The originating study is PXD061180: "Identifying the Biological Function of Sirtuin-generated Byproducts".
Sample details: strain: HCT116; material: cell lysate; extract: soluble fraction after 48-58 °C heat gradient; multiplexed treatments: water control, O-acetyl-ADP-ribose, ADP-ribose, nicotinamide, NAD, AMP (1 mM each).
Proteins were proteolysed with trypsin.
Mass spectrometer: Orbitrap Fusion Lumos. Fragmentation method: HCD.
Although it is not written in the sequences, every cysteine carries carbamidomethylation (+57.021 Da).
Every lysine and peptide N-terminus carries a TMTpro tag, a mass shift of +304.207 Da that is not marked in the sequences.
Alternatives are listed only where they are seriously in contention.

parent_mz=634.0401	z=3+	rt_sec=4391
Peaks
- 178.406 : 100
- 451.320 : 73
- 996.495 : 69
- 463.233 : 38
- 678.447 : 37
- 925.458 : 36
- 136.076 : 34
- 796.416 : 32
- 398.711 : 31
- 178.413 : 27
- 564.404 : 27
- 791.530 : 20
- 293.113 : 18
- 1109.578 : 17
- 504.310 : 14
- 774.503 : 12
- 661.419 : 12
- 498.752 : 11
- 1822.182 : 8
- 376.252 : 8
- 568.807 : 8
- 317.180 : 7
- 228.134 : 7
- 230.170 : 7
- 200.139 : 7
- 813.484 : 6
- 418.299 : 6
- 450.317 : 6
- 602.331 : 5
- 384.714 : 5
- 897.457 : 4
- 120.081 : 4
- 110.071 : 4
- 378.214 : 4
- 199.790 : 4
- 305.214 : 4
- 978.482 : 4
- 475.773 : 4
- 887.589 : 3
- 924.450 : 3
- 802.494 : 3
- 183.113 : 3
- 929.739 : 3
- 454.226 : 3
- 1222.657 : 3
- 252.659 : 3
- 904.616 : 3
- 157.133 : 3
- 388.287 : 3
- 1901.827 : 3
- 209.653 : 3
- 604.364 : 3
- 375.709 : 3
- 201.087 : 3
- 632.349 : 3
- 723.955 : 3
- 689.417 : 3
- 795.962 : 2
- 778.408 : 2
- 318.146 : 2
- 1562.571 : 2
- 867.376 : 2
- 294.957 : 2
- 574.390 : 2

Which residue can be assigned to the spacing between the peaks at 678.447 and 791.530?
Gap: 113.083 | Match: leucine or isoleucine (L/I) | Residue mass: 113.084

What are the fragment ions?
451.32 y1 | 996.50 b6 | 678.45 y3 | 925.46 b5 | 136.08 imm(Y) | 796.42 b4 | 564.40 y2 | 791.53 y4 | 293.11 internal-EY | 1109.58 b7 | 504.31 b2 | 774.50 y4-17 | 661.42 y3-17 | 376.25 b1 | 228.13 internal-LN | 200.14 internal-LN-28 | 305.21 tag ion | 978.48 b6-18 | 887.59 y5-17 | 1222.66 b8 | 904.62 y5 | 201.09 internal-EA | 778.41 b4-18

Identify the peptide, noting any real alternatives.
AQEYEALLNIK
Estimated probability: 0.99
Next best: none

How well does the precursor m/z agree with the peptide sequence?
theoretical_mz=634.0394; error=+1.2 ppm.